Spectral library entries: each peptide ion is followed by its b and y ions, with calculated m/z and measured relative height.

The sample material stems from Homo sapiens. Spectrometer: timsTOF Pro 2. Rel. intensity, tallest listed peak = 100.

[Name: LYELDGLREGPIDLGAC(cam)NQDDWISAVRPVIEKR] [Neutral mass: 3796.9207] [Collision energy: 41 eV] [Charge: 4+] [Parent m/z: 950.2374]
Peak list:
277.155 28 <b2>
406.197 43 <b3>
449.285 55 <y7++>
519.281 27 <b4>
573.793 52 <b10++>
634.308 47 <b5>
678.862 71 <b12++>
736.375 33 <b13++>
741.462 22 <y6>
784.949 33 <y13++>
792.917 43 <b14++>
804.414 43 <b7>
842.462 100 <y14++>
856.946 31 <b16++>
960.515 16 <b8>
963.513 51 <y16++>
993.983 44 <b18++>
1043.529 79 <y17++>
1058.012 42 <b19++>
1079.047 38 <y18++>
1089.557 35 <b9>
1107.558 52 <y19++>
1115.526 37 <b20++>
1146.579 31 <b10>
1164.100 26 <y20++>
1221.613 35 <y21++>
1356.716 29 <b12>
END

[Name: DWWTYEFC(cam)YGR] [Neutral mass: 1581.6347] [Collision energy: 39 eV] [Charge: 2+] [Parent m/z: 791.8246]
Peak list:
302.114 100 <b2>
555.234 43 <y4>
702.303 28 <y5>
831.345 64 <y6>
994.409 40 <y7>
1095.456 21 <y8>
END

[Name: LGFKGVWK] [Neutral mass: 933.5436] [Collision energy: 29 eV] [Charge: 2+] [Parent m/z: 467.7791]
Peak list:
333.192 30 <y2>
432.261 41 <y3>
489.282 48 <y4>
503.298 100 <b5>
602.366 48 <b6>
617.377 30 <y5>
764.445 27 <y6>
788.445 76 <b7>
821.467 72 <y7>
END

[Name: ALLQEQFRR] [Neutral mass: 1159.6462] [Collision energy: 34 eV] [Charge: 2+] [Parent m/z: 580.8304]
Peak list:
606.347 65 <y4>
735.390 38 <y5>
830.441 100 <b7>
863.448 31 <y6>
976.532 68 <y7>
986.542 74 <b8>
END

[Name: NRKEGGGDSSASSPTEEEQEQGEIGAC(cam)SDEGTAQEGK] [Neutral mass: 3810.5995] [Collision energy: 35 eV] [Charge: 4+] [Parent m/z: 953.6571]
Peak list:
204.134 47 <y2>
333.177 69 <y3>
345.674 47 <y7++>
407.694 30 <b8++>
451.210 44 <b9++>
461.235 47 <y4>
467.709 60 <y9++>
494.726 37 <b10++>
511.225 67 <y10++>
530.244 53 <b11++>
532.273 39 <y5>
573.760 40 <b12++>
591.241 58 <y11++>
617.276 74 <b13++>
633.320 31 <y6>
655.270 65 <y13++>
690.342 52 <y7>
711.812 65 <y14++>
716.327 75 <b15++>
776.333 44 <y15++>
780.848 59 <b16++>
804.844 100 <y16++>
814.380 40 <b8>
819.384 39 <y8>
845.369 54 <b17++>
934.411 51 <y9>
973.920 77 <b19++>
1021.443 44 <y10>
1038.441 49 <b20++>
1102.470 40 <b21++>
1130.981 14 <b22++>
1181.474 48 <y11>
1195.502 51 <b23++>
1252.044 43 <b24++>
1252.511 22 <y12>
1280.555 46 <b25++>
1309.532 43 <y13>
1316.074 61 <b26++>
1396.089 29 <b27++>
1422.617 11 <y14>
1497.119 30 <b29++>
1608.681 24 <y16>
END

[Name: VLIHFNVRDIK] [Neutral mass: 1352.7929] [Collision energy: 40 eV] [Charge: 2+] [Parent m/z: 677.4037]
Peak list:
213.160 52 <b2>
326.244 39 <b3>
630.393 45 <y5>
744.436 74 <y6>
1028.564 100 <y8>
1141.648 9 <y9>
1254.732 39 <y10>
END

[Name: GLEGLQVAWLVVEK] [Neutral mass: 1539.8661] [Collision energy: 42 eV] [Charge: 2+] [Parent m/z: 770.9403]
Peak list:
300.155 10 <b3>
375.224 88 <y3>
470.261 45 <b5>
474.292 37 <y4>
587.376 100 <y5>
598.320 31 <b6>
697.388 53 <b7>
768.425 33 <b8>
773.456 96 <y6>
844.493 66 <y7>
943.561 23 <y8>
954.504 34 <b9>
1067.588 11 <b10>
1071.620 42 <y9>
1184.704 34 <y10>
1241.725 47 <y11>
1370.768 11 <y12>
END

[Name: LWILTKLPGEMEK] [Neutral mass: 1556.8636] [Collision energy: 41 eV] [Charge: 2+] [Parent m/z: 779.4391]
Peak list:
276.155 100 <y2>
300.171 86 <b2>
407.196 32 <y3>
413.255 77 <b3>
526.339 46 <b4>
536.238 54 <y4>
627.386 57 <b5>
690.313 46 <y6>
755.481 25 <b6>
803.397 93 <y7>
868.565 87 <b7>
931.492 37 <y8>
1022.640 64 <b9>
1032.539 47 <y9>
1145.623 79 <y10>
1151.682 53 <b10>
1258.708 36 <y11>
1411.765 70 <b12>
END

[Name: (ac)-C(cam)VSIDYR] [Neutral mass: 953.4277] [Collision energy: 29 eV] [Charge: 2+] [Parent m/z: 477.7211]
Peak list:
338.182 100 <y2>
453.209 10 <y3>
502.233 13 <b4>
617.260 41 <b5>
752.394 13 <y6>
780.323 16 <b6>
END

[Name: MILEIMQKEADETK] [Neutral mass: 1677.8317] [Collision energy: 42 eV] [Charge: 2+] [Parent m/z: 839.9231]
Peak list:
245.132 70 <b2>
377.203 84 <y3>
487.258 100 <b4>
563.267 88 <y5>
600.343 64 <b5>
692.310 76 <y6>
731.383 28 <b6>
820.405 70 <y7>
948.463 48 <y8>
987.537 24 <b8>
1079.504 44 <y9>
1116.579 60 <b9>
1187.616 14 <b10>
1192.588 56 <y10>
1302.643 89 <b11>
1431.686 69 <b12>
1434.714 38 <y12>
END

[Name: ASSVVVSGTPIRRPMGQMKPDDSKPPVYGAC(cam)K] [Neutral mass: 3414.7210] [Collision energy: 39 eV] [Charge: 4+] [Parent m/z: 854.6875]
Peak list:
397.697 51 <y7++>
444.245 38 <b5>
446.223 74 <y8++>
553.787 53 <y10++>
598.265 46 <y5>
611.300 21 <y11++>
655.881 42 <b13++>
717.340 100 <y13++>
794.387 4 <y7>
846.908 37 <y15++>
891.439 61 <y8>
1019.534 17 <y9>
1155.588 19 <b22++>
1263.152 39 <b24++>
1266.138 43 <y22++>
END

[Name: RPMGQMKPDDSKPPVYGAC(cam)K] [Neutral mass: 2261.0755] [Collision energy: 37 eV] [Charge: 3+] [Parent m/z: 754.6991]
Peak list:
521.252 54 <b9++>
553.787 39 <y10++>
598.265 37 <y5>
622.282 100 <b11++>
686.329 53 <b12++>
697.334 47 <y6>
701.322 82 <b6>
734.855 76 <b13++>
794.387 22 <y7>
829.417 42 <b7>
891.439 90 <y8>
914.448 64 <b16++>
978.477 29 <b18++>
1058.492 53 <b19++>
1106.566 42 <y10>
1156.524 33 <b10>
1243.556 25 <b11>
1371.651 21 <b12>
1433.673 36 <y13>
END

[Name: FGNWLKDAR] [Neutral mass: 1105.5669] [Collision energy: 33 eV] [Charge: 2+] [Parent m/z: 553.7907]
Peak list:
246.156 37 <y2>
319.140 53 <b3>
361.183 54 <y3>
489.278 14 <y4>
505.219 75 <b4>
602.362 100 <y5>
618.303 50 <b5>
746.398 44 <b6>
788.441 54 <y6>
861.425 73 <b7>
902.484 31 <y7>
932.462 32 <b8>
959.506 61 <y8>
END

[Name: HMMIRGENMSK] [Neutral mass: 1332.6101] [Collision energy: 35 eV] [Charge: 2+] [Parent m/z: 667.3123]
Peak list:
665.292 89 <y6>
855.396 53 <b7>
1065.518 79 <y9>
1100.480 100 <b9>
1187.512 89 <b10>
1196.558 97 <y10>
END